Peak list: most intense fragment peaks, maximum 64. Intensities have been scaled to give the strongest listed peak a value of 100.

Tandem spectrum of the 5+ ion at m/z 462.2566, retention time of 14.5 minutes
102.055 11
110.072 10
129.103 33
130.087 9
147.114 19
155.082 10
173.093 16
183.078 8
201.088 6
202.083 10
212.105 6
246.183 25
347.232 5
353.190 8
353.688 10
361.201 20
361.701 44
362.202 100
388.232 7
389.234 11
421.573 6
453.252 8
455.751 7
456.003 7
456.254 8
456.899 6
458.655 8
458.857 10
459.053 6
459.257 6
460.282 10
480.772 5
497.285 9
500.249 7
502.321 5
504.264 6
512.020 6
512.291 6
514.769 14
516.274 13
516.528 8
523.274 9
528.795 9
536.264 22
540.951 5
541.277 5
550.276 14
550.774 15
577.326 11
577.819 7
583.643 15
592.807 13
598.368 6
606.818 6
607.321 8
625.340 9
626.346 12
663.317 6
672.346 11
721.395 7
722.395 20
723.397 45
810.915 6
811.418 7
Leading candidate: EVRDTSLRVPHGESGKVVDVK
Reliability: near certain, 99%
PTMs: none
Calculated monoisotopic mass: 2306.2343 Da
Precursor mass error: +5.3 ppm
Intensity explained: 29%
Source protein: DNA-directed RNA polymerase subunit beta (rpoB, A0A1M6LZP6)
Observed mass: 2306.247 Da
Stretches of unproven order: E1-D4, T5-V9, H11-G12, E13-G15, V18-D19
Peak annotations:
  102.055 a1
  110.072 H immonium
  129.103 y1-H2O
  130.087 y1-NH3
  147.114 y1
  246.183 y2
  458.655 p-H2O 5+
  458.857 p-NH3 5+
  459.053 p-NH3 5+ isotope
  459.257 p-NH3 5+ 2nd isotope
  460.282 y4
  480.772 y9 2+
  500.249 b4
  528.795 b9 2+
  540.951 b15 3+
  577.326 b10 2+
  577.819 y11 2+
  583.643 b16 3+
  626.346 y12 2+
  810.915 b15 2+
  811.418 b15 2+ isotope

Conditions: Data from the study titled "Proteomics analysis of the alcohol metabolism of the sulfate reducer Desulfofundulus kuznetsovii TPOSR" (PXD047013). Species of origin: Desulfofundulus sp. TPOSR. Sample conditions: strain: TPOSR (DSM 110707); genome: GCF_011393055.1; material: cells; treatment: lactate (20 mM) as electron donor; time: mid-exponential phase. Proteins were subjected to digestion with trypsin. Tandem mass spectra were obtained on Orbitrap Exploris 480 by means of HCD fragmentation.